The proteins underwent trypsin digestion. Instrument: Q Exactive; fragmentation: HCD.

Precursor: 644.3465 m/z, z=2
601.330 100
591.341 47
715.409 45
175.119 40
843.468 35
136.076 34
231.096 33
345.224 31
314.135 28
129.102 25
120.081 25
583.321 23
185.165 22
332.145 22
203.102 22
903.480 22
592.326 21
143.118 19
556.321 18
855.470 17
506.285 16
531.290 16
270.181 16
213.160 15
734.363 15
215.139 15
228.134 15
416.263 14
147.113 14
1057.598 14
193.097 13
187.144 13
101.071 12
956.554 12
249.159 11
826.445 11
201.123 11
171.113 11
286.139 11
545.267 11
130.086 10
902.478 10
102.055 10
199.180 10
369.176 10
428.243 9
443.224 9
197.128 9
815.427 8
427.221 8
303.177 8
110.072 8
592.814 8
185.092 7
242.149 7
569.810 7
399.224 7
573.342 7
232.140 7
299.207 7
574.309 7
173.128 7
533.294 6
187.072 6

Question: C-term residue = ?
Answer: The residue is arginine (R).

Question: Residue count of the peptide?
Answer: The peptide is 12 residues long.

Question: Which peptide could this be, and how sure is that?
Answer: TETLQAIDLAGR
Estimated probability: 0.99
Could also be: nothing close

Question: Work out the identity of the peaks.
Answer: y1 (175.119); y2 (232.140); y3 (303.177); y4 (416.263); y5 (531.290); y7 (715.409); y8 (843.468); y9 (956.554); y10 (1057.598); b2 (231.096); b3 (332.145); y8-NH3 (826.445); b3-H2O (314.135); b4-H2O (427.221); a2 (203.102); int LAG (242.149); Imm-Q (101.071); Imm-E (102.055)

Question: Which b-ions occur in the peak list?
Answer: b2 and b3.

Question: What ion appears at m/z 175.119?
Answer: m/z: 175.119 | Ion: y1 | Description: the last residue (R), charge 1+